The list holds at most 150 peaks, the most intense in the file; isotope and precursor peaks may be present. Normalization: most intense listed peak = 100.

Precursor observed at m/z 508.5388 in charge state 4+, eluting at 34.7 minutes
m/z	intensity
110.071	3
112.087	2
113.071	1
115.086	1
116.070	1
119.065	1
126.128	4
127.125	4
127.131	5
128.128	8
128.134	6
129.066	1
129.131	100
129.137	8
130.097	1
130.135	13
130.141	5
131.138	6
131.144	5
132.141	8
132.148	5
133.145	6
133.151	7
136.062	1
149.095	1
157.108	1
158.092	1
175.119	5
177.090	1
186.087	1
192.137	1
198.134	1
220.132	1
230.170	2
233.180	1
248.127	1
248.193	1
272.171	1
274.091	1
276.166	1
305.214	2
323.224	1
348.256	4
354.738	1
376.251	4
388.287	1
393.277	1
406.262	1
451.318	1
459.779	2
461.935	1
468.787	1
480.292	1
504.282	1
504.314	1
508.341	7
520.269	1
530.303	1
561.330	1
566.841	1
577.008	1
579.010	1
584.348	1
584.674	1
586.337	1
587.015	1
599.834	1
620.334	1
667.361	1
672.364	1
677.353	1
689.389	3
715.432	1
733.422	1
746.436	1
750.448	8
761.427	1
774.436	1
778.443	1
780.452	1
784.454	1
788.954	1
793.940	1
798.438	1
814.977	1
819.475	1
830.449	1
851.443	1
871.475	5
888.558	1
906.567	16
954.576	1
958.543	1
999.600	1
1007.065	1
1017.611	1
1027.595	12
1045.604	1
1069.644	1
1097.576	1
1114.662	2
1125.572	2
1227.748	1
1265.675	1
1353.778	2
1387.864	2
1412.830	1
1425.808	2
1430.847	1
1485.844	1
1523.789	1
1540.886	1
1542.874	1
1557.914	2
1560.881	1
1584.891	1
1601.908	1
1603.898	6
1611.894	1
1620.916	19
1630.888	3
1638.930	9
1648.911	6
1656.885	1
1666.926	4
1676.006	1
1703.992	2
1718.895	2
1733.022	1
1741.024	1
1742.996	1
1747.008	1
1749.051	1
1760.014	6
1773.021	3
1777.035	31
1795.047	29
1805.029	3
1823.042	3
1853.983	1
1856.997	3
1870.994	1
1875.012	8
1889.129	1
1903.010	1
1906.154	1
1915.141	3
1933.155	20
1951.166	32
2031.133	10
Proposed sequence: [+304.2071]-AQGQIRS[+79.9663]PTK[+304.2071]TR
Match probability: 99%
Mods: a TMTpro tag on the N-terminus, phosphorylation on S7 and a TMTpro tag on K10 | Precursor error: -1.1 ppm | Matched intensity: 48% | Bonds covered: 8 of 11 | Taxon: Rattus norvegicus | Residues the ladder does not order: I5-S7, P8-T9
Peak assignments: 112.087 -> R-NH3 immonium, 126.128 -> reporter, 127.125 -> reporter, 127.131 -> reporter, 128.128 -> reporter, 128.134 -> reporter, 129.131 -> reporter, 129.137 -> reporter, 130.135 -> reporter, 130.141 -> reporter, 131.138 -> reporter, 131.144 -> reporter, 132.141 -> reporter, 132.148 -> reporter, 133.145 -> reporter, 133.151 -> reporter, 157.108 -> y1-H2O, 158.092 -> y1-NH3, 175.119 -> y1, 276.166 -> y2, 305.214 -> intact tag, 348.256 -> a1, 354.738 -> y3++, 376.251 -> b1, 504.282 -> precursor-NH3++++, 504.314 -> b2, 561.330 -> b3, 672.364 -> b4-NH3, 689.389 -> b4, 715.432 -> y10-H3PO4++, 888.558 -> y5-H2O, 906.567 -> y5, 1027.595 -> b7-H3PO4, 1097.576 -> a7, 1125.572 -> b7, 1557.914 -> y11-H3PO4, 2031.133 -> precursor

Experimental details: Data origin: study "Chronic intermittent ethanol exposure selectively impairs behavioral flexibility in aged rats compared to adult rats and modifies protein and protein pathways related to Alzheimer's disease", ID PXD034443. Biological source: Rattus norvegicus. Conditions of this sample: material: hippocampus; time: aged (70 weeks old at start); extract: phosphopeptide enrichment; tmt mix: ethanol gavage and water gavage rats; fraction: 4. The peptides come from proteins digested with trypsin. MS/MS acquired on Q Exactive HF.